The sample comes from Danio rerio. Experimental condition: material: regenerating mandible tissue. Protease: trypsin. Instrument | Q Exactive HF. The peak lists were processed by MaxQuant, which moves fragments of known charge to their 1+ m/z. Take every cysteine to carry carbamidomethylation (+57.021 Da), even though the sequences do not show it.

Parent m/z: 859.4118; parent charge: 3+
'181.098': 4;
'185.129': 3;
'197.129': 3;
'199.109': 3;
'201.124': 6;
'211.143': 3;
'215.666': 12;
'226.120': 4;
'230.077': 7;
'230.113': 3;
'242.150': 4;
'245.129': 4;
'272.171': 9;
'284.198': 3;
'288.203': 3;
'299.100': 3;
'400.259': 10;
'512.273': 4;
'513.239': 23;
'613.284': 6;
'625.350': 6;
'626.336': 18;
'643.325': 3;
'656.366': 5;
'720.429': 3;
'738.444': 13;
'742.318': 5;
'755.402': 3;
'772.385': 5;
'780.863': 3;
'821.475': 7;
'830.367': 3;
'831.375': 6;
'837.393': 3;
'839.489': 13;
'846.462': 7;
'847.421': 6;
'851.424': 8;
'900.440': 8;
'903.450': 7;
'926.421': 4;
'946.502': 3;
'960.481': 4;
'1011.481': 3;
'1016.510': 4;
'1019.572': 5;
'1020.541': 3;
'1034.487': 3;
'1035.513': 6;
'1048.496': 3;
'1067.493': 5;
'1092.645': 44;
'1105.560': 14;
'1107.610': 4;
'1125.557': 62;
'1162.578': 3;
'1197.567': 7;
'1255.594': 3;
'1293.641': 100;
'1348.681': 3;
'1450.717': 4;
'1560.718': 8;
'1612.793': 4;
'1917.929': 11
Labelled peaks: 513.239: y(4); 851.424: y(8); 1067.493: y(10) +TD; 1560.718: y(15); 780.863: y(15)++; 1917.929: y(18) +LMI; 230.077: b(2) +DN; 772.385: b(8); 1016.510: b(10) +MI; 299.100: b(3)-H2O
Possible peptides: {"DNSTGALLMIGALDHTDGPAIHDEL": "very likely, 90%"}
Modified residues: none
Molecular formula: C109H174N30O40S
Theoretical neutral mass: 2575.2224 Da
Mass error: -3.4 ppm
Explained intensity: 14%
Backbone bonds with an ion: 7 of 24
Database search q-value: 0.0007
Protein: Serine (Or cysteine) peptidase inhibitor, clade H, member 2 isoform X1 (serpinh2, A0AC58FZ58)
Position in protein: 397-421
Organism: Danio rerio
Measured neutral mass: 2575.214 Da